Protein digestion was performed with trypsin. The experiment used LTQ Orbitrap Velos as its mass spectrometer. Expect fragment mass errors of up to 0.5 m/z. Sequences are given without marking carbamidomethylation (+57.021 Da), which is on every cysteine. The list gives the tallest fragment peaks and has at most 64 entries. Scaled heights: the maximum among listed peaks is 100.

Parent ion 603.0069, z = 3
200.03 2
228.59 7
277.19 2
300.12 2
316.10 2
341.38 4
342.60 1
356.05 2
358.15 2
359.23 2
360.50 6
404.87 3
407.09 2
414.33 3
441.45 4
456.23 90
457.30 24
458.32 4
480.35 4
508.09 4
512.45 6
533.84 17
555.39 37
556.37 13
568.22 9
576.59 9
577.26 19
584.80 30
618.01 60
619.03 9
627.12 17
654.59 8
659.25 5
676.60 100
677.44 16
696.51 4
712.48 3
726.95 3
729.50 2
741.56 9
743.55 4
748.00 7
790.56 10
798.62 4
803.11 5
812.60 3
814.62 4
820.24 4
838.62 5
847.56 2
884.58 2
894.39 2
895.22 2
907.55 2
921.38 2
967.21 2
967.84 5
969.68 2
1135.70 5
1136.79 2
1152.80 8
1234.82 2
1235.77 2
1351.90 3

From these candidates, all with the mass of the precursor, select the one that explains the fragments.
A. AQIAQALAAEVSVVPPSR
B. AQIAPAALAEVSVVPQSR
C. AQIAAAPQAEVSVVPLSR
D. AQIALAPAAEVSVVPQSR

The answer is A.

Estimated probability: 0.99
Assignments:
- 341.38: y3-H2O
- 456.23: y4
- 457.30: y4 isotope
- 512.45: b5
- 533.84: b11++
- 555.39: y5
- 577.26: b12++
- 618.01: b13-H2O++
- 627.12: b13++
- 654.59: y6
- 676.60: b14++
- 696.51: b7
- 712.48: y14++
- 741.56: y7
- 748.00: y15++
- 838.62: b9
- 967.84: b10
- 969.68: y9
- 1135.70: b12-H2O
- 1234.82: b13-H2O
- 1351.90: b14